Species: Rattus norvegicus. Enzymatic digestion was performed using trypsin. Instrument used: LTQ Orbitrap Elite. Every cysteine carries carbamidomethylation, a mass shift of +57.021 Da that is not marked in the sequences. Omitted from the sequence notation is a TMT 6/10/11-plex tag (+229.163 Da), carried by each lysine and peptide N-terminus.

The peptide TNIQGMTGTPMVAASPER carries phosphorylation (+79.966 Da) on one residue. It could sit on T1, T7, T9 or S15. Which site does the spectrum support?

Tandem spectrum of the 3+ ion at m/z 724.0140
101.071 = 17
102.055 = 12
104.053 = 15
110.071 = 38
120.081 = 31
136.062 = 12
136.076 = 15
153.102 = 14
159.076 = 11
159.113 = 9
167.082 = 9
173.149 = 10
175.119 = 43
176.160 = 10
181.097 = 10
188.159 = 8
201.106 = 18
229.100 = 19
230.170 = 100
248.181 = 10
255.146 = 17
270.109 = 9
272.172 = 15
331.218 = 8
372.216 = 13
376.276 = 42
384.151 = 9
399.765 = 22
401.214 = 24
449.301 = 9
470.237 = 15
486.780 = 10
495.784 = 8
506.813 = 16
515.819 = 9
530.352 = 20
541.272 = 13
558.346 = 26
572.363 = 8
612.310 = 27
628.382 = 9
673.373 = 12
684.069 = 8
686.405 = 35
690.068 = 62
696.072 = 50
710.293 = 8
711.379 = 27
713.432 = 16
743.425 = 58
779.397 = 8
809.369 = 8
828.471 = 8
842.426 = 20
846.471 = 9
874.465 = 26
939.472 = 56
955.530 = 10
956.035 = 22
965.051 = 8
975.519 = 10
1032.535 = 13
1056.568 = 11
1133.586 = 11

When tested against y6 at 710.293 and b9 at 1133.586, the placement at S15 holds and the placement at T9 does not. b7 at 975.519, b8 at 1032.535 and b9 at 1133.586: consistent with S15, not with T7. It is S15, and not T1, that fits b4 at 686.405, b5 at 743.425 and b6 at 874.465. The modification is assigned to S15: TNIQGMTGTPMVAAS[+79.9663]PER.

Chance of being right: 0.95
Assignments:
* 175.119 = y1 +R
* 401.214 = y3 +PE
* 710.293 = y6 +AAS[+79.9663]
* 331.218 = b1 +T
* 558.346 = b3 +NI
* 686.405 = b4 +Q
* 743.425 = b5 +G
* 874.465 = b6 +M
* 975.519 = b7 +T
* 1032.535 = b8 +G
* 1133.586 = b9 +T
* 470.237 = y4-H3PO4
* 541.272 = y5-H3PO4
* 612.310 = y6-H3PO4
* 711.379 = y7-H3PO4
* 842.426 = y8-H3PO4
* 939.472 = y9-H3PO4
* 530.352 = a3
* 846.471 = a6
* 101.071 = immonium Q
* 102.055 = immonium E
* 104.053 = immonium M
* 230.170 = cleaved tag